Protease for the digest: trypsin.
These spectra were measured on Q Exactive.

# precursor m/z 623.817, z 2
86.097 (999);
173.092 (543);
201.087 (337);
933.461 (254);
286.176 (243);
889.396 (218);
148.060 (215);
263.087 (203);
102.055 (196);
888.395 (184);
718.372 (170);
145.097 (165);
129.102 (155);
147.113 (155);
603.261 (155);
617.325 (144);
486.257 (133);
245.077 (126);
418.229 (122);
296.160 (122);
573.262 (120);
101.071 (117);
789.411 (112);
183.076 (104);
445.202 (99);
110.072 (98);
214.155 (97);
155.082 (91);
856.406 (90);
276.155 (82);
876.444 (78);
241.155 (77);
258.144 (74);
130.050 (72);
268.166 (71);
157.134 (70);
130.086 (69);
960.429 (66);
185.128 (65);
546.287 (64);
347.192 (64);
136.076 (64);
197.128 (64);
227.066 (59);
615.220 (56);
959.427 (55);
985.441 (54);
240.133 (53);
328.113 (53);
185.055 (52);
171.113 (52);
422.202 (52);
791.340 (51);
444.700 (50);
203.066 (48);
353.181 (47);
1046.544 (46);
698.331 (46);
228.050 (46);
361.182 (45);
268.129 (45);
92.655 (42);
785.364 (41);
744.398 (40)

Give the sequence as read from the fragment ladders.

The precursor at m/z 623.817, charge 2+, has a neutral mass of 1245.619 Da.

We read the y series from the C-terminus, starting from water plus a proton (19.018):
y1 147.113: +128.095 = K
y2 276.155: +129.042 = E
y3 347.192: +71.037 = A
y4 418.229: +71.037 = A
y5 546.287: +128.058 = Q
y6 617.325: +71.038 = A
y7 718.372: +101.047 = T
y8 789.411: +71.039 = A
y9 876.444: +87.033 = S
y10 933.461: +57.017 = G
y11 1046.544: +113.083 = L/I
From the final y ion to the full peptide (MH+): 200.08 = maybe A + E; order not shown

Partial sequence: <gap 200.08>LGSATAQAAEK. Mass does not tell L from I, so L stands for either.

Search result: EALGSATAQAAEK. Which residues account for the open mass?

200.08 = EA (calculated 200.080)
The whole peptide comes to 1245.620 Da, against 1245.619 measured.

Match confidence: firm, 99%
Labelled peaks: 86.097: imm(L/I); 173.092: a2; 201.087: b2; 933.461: y10; 286.176: a3; 102.055: a1; 718.372: y7; 129.102: y1-H2O; 147.113: y1; 617.325: y6; 418.229: y4; 296.160: b3-H2O; 101.071: imm(Q); 789.411: y8; 183.076: b2-H2O; 276.155: y2; 876.444: y9; 258.144: y2-H2O; 157.134: internal-AL-CO; 130.086: y1-NH3; 185.128: internal-AL; 546.287: y5; 347.192: y3; 171.113: internal-LG; 353.181: b4-H2O; 1046.544: y11